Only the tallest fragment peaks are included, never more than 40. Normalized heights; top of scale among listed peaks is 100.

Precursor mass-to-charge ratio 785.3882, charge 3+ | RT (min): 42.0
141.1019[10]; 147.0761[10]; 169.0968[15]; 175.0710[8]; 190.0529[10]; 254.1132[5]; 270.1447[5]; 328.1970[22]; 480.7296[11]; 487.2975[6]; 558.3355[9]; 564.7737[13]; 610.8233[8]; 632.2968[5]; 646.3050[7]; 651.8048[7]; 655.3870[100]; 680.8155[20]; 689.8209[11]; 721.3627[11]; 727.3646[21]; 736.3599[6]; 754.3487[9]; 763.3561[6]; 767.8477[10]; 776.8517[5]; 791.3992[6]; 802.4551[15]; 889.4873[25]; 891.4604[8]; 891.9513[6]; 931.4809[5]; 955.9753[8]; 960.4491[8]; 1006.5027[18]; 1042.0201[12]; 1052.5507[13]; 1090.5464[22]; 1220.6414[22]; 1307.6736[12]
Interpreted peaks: 487.2975 -> y4, 558.3355 -> y5 +A, 655.3870 -> y6 +P, 328.1970 -> y6^2+, 802.4551 -> y7 +F, 889.4873 -> y8 +S, 1052.5507 -> y9 +Y, 1220.6414 -> y11 +PA, 610.8233 -> y11^2+, 1307.6736 -> y12 +S, 791.3992 -> y14^2+ +HH, 891.4604 -> y16^2+ +TV, 955.9753 -> y17^2+ +E, 1006.5027 -> y18^2+ +T, 1042.0201 -> y19^2+ +A, 1090.5464 -> y20^2+ +P, 727.3646 -> y20^3+, 175.0710 -> b2 +SS, 651.8048 -> b13^2+, 776.8517 -> b15^2+ +YS, 254.1132 -> b3-18, 767.8477 -> b15-18^2+, 147.0761 -> a2, 141.1019 -> int PA-28, 169.0968 -> int PA, 270.1447 -> int PAT
Rank 1: SSPATETVHHSPAYSFPAAIQR
Est. probability: 0.99
PTMs: none
Chemical formula: C104H156N30O33
Monoisotopic mass: 2353.1451 Da
Mass error: -1.0 ppm
Explained intensity: 76%
Taxon: Homo sapiens
Order taken from the database: T7-V8, P12-A13, A19-R22

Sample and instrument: This one is from Homo sapiens. The fragmentation method was HCD.